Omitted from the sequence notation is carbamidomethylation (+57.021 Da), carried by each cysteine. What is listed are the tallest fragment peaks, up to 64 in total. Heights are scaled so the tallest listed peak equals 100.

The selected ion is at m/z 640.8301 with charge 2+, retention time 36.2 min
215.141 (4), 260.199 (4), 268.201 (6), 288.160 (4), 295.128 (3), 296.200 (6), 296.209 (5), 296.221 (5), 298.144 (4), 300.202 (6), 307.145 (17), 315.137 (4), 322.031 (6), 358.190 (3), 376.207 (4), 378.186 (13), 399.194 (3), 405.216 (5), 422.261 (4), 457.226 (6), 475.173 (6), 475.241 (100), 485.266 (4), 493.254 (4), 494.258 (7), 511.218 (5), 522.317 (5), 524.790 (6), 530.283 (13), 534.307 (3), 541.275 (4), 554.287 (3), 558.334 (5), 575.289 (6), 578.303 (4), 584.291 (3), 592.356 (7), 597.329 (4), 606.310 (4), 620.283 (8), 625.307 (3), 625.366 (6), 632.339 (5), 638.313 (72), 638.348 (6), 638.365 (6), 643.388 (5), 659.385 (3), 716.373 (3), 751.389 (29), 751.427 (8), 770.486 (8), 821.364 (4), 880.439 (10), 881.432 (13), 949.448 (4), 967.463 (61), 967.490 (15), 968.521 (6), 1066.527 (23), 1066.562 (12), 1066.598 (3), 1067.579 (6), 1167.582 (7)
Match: LTVSEIYPACK
Certainty: 0.99
Modifications: only the fixed ones; Chemical formula: C57H93N13O18S; Calculated monoisotopic mass: 1279.6482 Da; Share of listed intensity explained: 61%; Bond coverage: 9 of 10; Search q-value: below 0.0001; Residues whose order the peaks leave open: C10-K11
Peak labels: y2 = 307.15; y3 = 378.19; y4 = 475.24; y5 = 638.31; y6 = 751.39; y7 = 880.44; y8 = 967.46; y9 = 1066.53; y10 = 1167.58; y10 2+ = 584.29; b2 = 215.14; b5 = 530.28; y4-H2O = 457.23; y8-H2O = 949.45; y10-H2O 2+ = 575.29; b3-H2O = 296.20; b6-H2O = 625.37; int. TVS = 288.16

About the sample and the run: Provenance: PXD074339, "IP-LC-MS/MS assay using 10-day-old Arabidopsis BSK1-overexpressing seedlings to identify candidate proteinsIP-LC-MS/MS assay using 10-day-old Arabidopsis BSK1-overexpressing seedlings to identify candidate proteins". In terms of species, the sample is from Arabidopsis thaliana. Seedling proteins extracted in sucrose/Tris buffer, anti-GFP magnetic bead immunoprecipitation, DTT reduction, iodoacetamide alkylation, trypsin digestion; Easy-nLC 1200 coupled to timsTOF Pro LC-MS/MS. The sample: material: seedlings; time: 10 days; extract: anti-GFP immunoprecipitation. Digest: trypsin. Data were collected with CID fragmentation on timsTOF Pro.